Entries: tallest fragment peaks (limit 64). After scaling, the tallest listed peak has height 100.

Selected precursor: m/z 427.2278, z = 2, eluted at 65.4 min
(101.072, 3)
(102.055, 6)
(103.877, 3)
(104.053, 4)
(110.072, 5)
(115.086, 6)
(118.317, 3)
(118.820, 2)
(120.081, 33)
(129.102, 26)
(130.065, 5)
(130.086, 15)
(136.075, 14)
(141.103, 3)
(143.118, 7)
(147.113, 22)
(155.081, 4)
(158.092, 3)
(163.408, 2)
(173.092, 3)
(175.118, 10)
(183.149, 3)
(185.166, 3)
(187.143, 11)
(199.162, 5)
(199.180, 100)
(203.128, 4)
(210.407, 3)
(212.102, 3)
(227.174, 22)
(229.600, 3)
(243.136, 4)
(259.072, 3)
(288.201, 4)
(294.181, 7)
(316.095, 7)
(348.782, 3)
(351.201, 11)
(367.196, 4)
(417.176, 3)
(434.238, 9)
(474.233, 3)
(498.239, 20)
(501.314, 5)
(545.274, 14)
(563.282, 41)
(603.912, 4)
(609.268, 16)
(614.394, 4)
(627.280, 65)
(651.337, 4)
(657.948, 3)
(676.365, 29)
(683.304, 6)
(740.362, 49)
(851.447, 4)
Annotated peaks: 147.113 [y1]; 294.181 [y2]; 351.201 [y3]; 498.239 [y4]; 627.280 [y5]; 740.362 [y6]; 227.174 [b2]; 129.102 [y1-H2O]; 130.086 [y1-NH3]; 434.238 [y4-CH4SO]; 563.282 [y5-CH4SO]; 609.268 [y5-H2O]; 676.365 [y6-CH4SO]; 199.180 [a2]; 243.136 [int LE]; 102.055 [imm(E)]; 104.053 [imm(M)]; 120.081 [imm(F)]
Peptide call: LLEM[Oxidation]GFK
Confidence: firm
Chemical formula: C39H64N8O11S
Calculated mass: 852.4415 Da
Error: -0.6 ppm
Intensity explained: 73%
Bonds covered: 6 of 6
Observed mass: 852.441 Da
Residues the ladder does not order: none

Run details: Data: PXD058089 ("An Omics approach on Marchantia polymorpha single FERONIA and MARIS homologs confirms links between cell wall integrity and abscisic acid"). Species of origin: Marchantia polymorpha. The sample: run type: fraction series; material: thallus with rhizoids; pooled conditions: Tak-1, Tak-2, Mpfer-1, Mpmri-1; extract: strong cation exchange fractionation; fraction: SCX fraction 8. enzyme=trypsin. Note that the data were acquired on Q Exactive Plus with HCD fragmentation.